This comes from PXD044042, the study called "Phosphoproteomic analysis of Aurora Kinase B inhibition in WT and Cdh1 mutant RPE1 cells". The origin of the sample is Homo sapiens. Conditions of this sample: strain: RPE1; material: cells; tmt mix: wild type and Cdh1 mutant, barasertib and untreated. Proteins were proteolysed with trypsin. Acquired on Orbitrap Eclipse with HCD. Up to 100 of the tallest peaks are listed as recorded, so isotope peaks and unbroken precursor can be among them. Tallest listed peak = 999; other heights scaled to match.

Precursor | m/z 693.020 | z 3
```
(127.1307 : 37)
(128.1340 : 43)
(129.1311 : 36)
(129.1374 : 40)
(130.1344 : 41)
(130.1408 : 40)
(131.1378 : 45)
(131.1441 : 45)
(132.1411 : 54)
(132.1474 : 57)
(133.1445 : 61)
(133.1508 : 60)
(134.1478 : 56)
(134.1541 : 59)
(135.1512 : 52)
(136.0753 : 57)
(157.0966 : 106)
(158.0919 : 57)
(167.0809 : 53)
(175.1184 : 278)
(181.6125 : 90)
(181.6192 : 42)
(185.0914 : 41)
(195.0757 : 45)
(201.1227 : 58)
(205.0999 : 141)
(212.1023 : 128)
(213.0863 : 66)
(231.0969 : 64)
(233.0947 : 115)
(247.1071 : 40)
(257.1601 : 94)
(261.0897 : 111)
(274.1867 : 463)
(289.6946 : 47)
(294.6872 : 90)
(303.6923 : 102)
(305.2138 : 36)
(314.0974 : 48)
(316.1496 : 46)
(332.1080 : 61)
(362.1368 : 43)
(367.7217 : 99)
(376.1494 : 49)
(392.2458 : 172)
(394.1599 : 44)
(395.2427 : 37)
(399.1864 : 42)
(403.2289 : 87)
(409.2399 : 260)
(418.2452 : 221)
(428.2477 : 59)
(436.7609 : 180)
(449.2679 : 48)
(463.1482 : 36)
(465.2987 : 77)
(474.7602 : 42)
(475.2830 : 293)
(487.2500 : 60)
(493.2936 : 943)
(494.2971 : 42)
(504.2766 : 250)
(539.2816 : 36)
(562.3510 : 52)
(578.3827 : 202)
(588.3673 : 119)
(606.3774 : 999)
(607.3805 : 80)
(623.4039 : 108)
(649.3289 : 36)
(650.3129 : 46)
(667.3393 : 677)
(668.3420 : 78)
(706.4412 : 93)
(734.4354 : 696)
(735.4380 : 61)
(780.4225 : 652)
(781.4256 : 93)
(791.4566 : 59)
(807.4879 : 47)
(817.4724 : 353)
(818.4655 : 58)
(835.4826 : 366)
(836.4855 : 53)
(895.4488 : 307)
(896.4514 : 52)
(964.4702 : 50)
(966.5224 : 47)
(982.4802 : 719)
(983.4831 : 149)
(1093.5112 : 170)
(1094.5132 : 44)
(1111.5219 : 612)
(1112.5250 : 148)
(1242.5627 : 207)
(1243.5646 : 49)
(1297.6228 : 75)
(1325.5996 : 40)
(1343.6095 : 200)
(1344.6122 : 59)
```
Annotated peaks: y1 at 175.1184, y2 at 274.1867, y3 at 403.2289, y4 at 504.2766, y5 at 667.3393, y6 at 780.4225, y7 at 895.4488, y8 at 982.4802, y9 at 1111.5219, y10 at 1242.5627, y11 at 1343.6095, b1 at 392.2458, b2 at 493.2936, b3 at 606.3774, b4 at 734.4354, b5 at 835.4826, b6 at 966.5224, b9 at 1297.6228, y1-NH3 at 158.0919, y2-NH3 at 257.1601, y4-NH3 at 487.2500, y5-H2O at 649.3289, y5-NH3 at 650.3129, y8-H2O at 964.4702, y9-H2O at 1093.5112, y11-H2O at 1325.5996, b2-H2O at 475.2830, b3-H2O at 588.3673, b5-H2O at 817.4724, a2 at 465.2987, a3 at 578.3827, a4 at 706.4412, a5 at 807.4879, int. TM-CO at 205.0999, int. TE-H2O at 213.0863, int. TE at 231.0969, int. TM at 233.0947, int. ME at 261.0897, int. ESD-H2O at 314.0974, int. SDI at 316.1496, int. ESD at 332.1080, int. TME at 362.1368, int. YTE-H2O at 376.1494, int. YTE at 394.1599, int. MESD at 463.1482, imm Y at 136.0753, tag ion at 305.2138, tag reporter at 127.1307, tag reporter at 128.1340, tag reporter at 129.1311, tag reporter at 129.1374, tag reporter at 130.1344, tag reporter at 130.1408, tag reporter at 131.1378, tag reporter at 131.1441, tag reporter at 132.1411, tag reporter at 132.1474, tag reporter at 133.1445, tag reporter at 133.1508, tag reporter at 134.1478, tag reporter at 134.1541, tag reporter at 135.1512, b2 isotope at 494.2971, b3 isotope at 607.3805, y5 isotope at 668.3420, b4 isotope at 735.4380, y6 isotope at 781.4256, b5 isotope at 836.4855, y7 isotope at 896.4514, y8 isotope at 983.4831, y9-H2O isotope at 1094.5132, y9 isotope at 1112.5250, y10 isotope at 1243.5646, y11 isotope at 1344.6122
Peptide: [+304.2071]-STLQTMESDIYTEVR (confident, 99%)
Chemical formula: C82[13C]7H146N20[15N]2O32S; Monoisotopic mass: 2076.0370 Da; Share of listed intensity explained: 85%; Bond coverage: 14 of 14; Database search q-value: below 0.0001; Species: Homo sapiens; Observed mass: 2076.038 Da; Residues the ladder does not order: none